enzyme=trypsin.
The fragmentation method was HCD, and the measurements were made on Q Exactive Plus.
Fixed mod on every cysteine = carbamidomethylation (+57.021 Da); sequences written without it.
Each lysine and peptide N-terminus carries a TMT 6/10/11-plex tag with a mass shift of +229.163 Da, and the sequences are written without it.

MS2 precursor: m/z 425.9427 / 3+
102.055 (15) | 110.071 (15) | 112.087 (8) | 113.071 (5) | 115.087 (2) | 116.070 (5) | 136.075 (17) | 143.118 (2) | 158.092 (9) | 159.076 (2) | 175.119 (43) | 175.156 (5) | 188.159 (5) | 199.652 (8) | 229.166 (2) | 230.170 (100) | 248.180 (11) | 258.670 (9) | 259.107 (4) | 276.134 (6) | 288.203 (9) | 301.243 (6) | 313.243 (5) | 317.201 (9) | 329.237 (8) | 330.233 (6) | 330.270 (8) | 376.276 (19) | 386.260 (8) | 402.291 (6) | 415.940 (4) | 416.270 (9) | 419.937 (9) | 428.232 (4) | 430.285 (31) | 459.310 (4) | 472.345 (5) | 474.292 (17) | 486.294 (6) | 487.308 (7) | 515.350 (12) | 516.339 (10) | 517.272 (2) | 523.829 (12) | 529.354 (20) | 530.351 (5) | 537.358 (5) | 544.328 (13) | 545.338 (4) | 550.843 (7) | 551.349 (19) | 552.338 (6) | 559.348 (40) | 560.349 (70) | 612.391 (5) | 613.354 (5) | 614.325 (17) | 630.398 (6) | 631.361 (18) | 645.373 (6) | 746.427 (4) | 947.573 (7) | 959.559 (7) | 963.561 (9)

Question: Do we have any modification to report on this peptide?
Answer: The answer is no.

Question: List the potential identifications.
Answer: {"VSAGSIKR": "firm, 98%"}

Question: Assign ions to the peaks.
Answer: 112.087: immonium R-NH3, 158.092: y1-NH3, 175.119: y1, 230.170: tag ion, 301.243: a1, 329.237: b1, 416.270: b2, 419.937: precursor-H2O+++, 459.310: a3, 474.292: y7++, 487.308: b3, 515.350: y2-NH3, 544.328: b4, 551.349: b7++, 613.354: b5-H2O, 631.361: b5, 947.573: y7

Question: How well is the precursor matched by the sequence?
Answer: Calc. m/z 425.9431, error -1.1 ppm.

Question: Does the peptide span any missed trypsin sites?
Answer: The count is 1, after K7.

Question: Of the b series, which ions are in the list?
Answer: b1, b2, b3, b4, b5 and b7.